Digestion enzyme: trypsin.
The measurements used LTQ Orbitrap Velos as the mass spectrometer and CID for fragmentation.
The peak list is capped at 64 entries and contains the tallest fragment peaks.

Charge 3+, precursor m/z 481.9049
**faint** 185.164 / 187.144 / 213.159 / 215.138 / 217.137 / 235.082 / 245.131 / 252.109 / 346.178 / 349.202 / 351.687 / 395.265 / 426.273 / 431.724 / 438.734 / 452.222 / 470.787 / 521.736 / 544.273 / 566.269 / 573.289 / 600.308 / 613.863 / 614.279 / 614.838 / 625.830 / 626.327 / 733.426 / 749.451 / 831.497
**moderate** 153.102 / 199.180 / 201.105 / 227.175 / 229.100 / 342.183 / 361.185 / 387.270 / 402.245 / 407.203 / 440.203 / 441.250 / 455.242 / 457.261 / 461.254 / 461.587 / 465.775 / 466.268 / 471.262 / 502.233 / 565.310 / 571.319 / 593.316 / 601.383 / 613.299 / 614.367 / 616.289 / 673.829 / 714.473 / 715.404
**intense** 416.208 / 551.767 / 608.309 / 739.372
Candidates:
* PMIVGDEHYGVAR [0.99]
Mods: none | Formula: C63H98N18O19S | Matched intensity: 55% | Bonds covered: 8 of 12 | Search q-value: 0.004 | Precursor neutral mass: 1442.693 Da | Specificity: one end was not made by the enzyme | Residues whose order the peaks leave open: G5-D6, G10-R13
Annotated peaks:
IV-28 internal 185.164
a2 201.105
IV internal 213.159
MI-28 internal 217.137
b2 229.100
MI internal 245.131
b3 342.183
y6^2 351.687
y4 402.245
y7-18^2 407.203
y7^2 416.208
b8^2 440.203
b4 441.250
y9^2 502.233
b9^2 521.736
y10^2 551.767
y5 565.310
y11^2 608.309
b6 613.299
y12^2 673.829